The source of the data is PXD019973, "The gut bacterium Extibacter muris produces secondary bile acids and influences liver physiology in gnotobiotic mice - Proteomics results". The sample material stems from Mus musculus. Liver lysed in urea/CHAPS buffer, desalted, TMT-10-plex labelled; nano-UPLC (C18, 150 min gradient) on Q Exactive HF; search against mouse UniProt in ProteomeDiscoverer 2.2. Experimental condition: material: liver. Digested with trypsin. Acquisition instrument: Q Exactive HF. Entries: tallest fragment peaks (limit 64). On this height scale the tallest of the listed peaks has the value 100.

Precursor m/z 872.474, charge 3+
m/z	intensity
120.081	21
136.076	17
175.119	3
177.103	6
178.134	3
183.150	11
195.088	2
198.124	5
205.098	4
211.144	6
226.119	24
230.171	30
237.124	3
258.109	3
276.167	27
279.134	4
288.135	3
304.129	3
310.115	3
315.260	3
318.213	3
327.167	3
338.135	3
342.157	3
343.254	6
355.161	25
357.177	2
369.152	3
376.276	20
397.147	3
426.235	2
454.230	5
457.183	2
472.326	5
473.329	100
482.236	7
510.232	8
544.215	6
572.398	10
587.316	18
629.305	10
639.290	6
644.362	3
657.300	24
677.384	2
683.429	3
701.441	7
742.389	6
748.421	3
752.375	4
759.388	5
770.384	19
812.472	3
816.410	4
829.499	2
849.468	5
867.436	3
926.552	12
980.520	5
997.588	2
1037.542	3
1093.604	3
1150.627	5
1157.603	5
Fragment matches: 376.276 y1 +K(+229.16); 473.329 y2 +P; 572.398 y3 +V; 701.441 y4 +E; 829.499 y5 +Q; 926.552 y6 +P; 997.588 y7 +A; 510.232 b5; 657.300 b6 +F; 770.384 b7 +I; 867.436 b8 +P; 980.520 b9 +I; 1093.604 b10 +L; 1150.627 b11 +G; 683.429 y4-H2O; 812.472 y5-NH3; 355.161 b4-H2O; 639.290 b6-H2O; 752.375 b7-H2O; 482.236 a5; 629.305 a6; 742.389 a7; 177.103 int GF-CO; 183.150 int IP-CO; 195.088 int GH; 198.124 int PQ-CO; 205.098 int GF; 211.144 int IP; 226.119 int PQ; 258.109 int QE; 310.115 int DGH; 342.157 int GHF; 357.177 int QEV; 397.147 int SDGH; 454.230 int PQEV; 457.183 int DGHF; 120.081 immonium F; 136.076 immonium Y; 230.171 cleaved tag
ID: LSDGHFIPILGFGTYAPQEVPK(+229.16)
How sure: 0.99
Modifications: a TMT 6/10/11-plex tag on K22 | Matched intensity: 77% | Backbone bonds with an ion: 14 of 21 | Source protein: Estradiol 17 beta-dehydrogenase 5 (Akr1c6, P70694) | Position in protein: 10-31 | Organism: Mus musculus | Measured neutral mass: 2614.400 Da